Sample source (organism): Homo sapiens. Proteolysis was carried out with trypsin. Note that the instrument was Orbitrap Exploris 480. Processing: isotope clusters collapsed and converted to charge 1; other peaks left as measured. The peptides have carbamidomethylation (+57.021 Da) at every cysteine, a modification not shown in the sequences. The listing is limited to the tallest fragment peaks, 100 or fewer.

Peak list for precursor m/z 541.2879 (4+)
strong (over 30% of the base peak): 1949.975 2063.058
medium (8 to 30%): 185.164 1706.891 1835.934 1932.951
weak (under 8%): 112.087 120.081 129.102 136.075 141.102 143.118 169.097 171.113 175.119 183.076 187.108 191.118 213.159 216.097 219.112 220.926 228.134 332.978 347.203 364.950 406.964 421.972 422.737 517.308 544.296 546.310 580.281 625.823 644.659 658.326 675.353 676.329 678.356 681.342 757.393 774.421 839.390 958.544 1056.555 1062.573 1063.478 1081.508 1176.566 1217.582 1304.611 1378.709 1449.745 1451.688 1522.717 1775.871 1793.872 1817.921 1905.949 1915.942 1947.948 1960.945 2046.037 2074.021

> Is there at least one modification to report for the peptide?
Nope.

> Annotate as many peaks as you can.
1949.975 → y16
2063.058 → y17
1706.891 → y14
185.164 → a2
1932.951 → y16-NH3
1835.934 → y15
175.119 → y1
958.544 → y8
2046.037 → y17-NH3
136.075 → immonium Y
1449.745 → y12
546.310 → y4
213.159 → b2
658.326 → y5-NH3
1817.921 → y15-H2O
774.421 → y6
681.342 → y11-NH3 2+
757.393 → y6-NH3
544.296 → y9 2+
625.823 → y10 2+
216.097 → int(TN)
1378.709 → y11
112.087 → immonium R-NH3
675.353 → y5
228.134 → int(LN)

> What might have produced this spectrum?
1. VLNETRAQYEALVETNRR | 0.99

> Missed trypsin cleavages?
The sequence shows 2: after R6 and R17.

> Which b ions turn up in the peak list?
b2.

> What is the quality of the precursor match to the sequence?
The theoretical m/z is 541.2883, which gives an error of -0.7 ppm.